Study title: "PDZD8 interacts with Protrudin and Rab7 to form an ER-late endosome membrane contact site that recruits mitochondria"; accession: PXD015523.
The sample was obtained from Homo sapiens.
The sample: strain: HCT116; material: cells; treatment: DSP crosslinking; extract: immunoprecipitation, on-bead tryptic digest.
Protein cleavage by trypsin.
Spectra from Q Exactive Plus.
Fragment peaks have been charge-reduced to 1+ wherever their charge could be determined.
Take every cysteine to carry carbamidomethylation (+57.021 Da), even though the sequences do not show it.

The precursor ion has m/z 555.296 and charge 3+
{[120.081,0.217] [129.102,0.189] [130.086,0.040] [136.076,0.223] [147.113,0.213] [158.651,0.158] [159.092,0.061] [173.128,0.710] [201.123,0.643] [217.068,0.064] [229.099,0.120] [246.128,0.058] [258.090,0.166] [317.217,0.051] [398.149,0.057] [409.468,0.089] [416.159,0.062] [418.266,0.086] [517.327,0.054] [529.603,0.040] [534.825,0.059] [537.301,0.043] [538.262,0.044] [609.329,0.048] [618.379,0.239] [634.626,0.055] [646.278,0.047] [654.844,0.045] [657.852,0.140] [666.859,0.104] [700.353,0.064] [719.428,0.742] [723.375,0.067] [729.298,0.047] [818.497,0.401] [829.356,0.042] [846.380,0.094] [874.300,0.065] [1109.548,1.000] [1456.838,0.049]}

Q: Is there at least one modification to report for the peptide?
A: None.

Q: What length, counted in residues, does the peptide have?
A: Residues: 16.

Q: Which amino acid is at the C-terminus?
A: Lysine, symbol K.

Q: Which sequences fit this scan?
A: TVMPCGTVVTTVTAVK
Conf.: 99%

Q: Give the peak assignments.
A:
mz,ion
147.113,y1
317.217,y3
418.266,y4
517.327,y5
618.379,y6
719.428,y7
818.497,y8
666.859,y13++
201.123,b2
646.278,b6
846.380,b8
129.102,y1-H2O
130.086,y1-NH3
609.329,y12-H2O++
657.852,y13-H2O++
723.375,y14-H2O++
729.298,b7-H2O
173.128,a2
229.099,internal MP
258.090,internal PC
416.159,internal PCGT

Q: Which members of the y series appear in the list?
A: y1, y3, y4, y5, y6, y7, y8 and y13.

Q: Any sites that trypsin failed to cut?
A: No, none.

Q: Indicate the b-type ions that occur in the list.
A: b2, b6 and b8.